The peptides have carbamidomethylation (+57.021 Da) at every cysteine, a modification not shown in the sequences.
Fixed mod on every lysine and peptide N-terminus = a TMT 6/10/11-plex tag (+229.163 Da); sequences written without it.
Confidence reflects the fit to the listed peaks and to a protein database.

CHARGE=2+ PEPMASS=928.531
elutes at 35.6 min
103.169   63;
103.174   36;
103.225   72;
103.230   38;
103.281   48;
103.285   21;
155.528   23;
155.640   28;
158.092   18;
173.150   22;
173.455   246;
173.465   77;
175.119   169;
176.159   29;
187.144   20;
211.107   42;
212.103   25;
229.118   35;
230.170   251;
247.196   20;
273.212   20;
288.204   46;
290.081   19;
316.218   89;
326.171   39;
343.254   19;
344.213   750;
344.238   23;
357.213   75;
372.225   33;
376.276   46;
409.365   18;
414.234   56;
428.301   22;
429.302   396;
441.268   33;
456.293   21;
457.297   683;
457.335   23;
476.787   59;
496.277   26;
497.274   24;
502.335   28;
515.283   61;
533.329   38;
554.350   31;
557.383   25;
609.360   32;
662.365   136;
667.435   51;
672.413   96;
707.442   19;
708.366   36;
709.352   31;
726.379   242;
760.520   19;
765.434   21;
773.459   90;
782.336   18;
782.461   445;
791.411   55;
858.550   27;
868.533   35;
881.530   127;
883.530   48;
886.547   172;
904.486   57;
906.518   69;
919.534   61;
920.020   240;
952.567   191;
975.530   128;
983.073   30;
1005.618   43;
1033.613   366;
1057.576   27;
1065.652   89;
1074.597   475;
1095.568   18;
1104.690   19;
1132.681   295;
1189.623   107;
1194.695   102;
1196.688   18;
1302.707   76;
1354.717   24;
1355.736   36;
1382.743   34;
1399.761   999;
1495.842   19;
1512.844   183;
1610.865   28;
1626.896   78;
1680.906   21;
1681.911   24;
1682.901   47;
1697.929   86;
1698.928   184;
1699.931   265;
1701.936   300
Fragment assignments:
175.119	y1 +R
288.204	y2 +L
502.335	y4 +LT
662.365	y5 +C
791.411	y6 +E
904.486	y7 +I
975.530	y8 +A
1074.597	y9 +V
1189.623	y10 +D
1302.707	y11 +L
1399.761	y12 +P
1512.844	y13 +L
344.213	b1 +N
457.297	b2 +L
554.350	b3 +P
667.435	b4 +L
782.461	b5 +D
881.530	b6 +V
952.567	b7 +A
1065.652	b8 +I
1194.695	b9 +E
1354.717	b10 +C
158.092	y1-NH3
372.225	y3-NH3
1057.576	y9-NH3
1382.743	y12-NH3
765.434	b5-NH3
316.218	a1
429.302	a2
920.020	precursor-NH3²⁺
229.118	int(LD)
290.081	int(EC)
326.171	int(PLD)
496.277	int(PLDVA)
609.360	int(PLDVAI)
230.170	tag ion
Candidates, best first:
1. NLPLDVAIECLTLR, 99%
Mods: only the fixed ones
Formula: C79[13C]4H143N20[15N]O24S
Monoisotopic mass: 1855.0440 Da
Backbone bonds with an ion: 12 of 13
Protein match: Tektin-2 (TEKT2, Q9UIF3)
Protein positions: 107-120
Observed mass: 1855.047 Da

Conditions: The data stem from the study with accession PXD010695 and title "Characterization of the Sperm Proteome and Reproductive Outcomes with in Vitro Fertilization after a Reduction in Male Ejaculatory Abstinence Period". The specimen is from Homo sapiens. The sample: material: sperm from semen; clinical group: normal. Proteins were digested with trypsin. Instrument used: Orbitrap Fusion. Fragmentation used: HCD.